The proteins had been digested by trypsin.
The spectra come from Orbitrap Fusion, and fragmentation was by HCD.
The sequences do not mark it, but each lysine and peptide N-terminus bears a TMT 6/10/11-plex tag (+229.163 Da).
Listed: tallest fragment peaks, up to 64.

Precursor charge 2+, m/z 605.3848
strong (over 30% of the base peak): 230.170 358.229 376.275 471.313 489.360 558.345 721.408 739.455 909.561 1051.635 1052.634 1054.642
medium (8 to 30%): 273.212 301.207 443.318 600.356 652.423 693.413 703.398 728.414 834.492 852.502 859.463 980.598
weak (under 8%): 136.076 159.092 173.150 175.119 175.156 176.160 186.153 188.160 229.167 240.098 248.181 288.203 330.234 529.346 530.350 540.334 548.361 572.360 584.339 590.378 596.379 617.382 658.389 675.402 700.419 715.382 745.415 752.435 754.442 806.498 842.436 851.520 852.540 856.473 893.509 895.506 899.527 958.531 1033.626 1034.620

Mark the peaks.
y1 +K 376.275, y2 +L 489.360, y3 +Y 652.423, y4 +S 739.455, y5 +L 852.540, y6 +G 909.561, b1 +A 301.207, b2 +G 358.229, b3 +L 471.313, b4 +S 558.345, b5 +Y 721.408, b6 +L 834.492, b4-H2O 540.334, b5-H2O 703.398, a1 273.212, a2 330.234, a3 443.318, a4 530.350, a5 693.413, a6 806.498, precursor-H2O²⁺ 596.379, imm Y 136.076, intact tag 230.170

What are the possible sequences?
* AGLSYLK (99%)
Further peaks fit a co-eluting peptide: QLEQQVNSELQLR (3+, m/z 605.34): y1 175.119, y2 288.203, y4 529.346, b3 600.356, y5 658.389, b4 728.414, y6 745.415, b5 856.473, y7 859.463, y8 958.531